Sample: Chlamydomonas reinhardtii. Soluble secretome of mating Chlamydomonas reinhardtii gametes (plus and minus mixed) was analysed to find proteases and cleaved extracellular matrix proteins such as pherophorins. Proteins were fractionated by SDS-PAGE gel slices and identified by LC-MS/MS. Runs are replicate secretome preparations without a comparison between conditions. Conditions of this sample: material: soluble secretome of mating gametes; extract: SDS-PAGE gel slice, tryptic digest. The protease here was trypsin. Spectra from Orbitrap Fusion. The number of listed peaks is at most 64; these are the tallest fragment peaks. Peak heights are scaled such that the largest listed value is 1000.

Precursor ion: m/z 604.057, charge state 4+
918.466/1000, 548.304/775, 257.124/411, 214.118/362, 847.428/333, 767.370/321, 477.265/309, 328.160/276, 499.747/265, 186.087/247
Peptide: AAAAQEAATAAAGQAAAVANNAATAASK 60%
Observed mass: 2412.199 Da
Ions assigned: 186.087 = internal-GQ, 214.118 = b3, 257.124 = internal-AGQ, 328.160 = internal-AAGQ, 477.265 = y5, 548.304 = y6, 767.370 = b9-H2O, 847.428 = y9, 918.466 = y10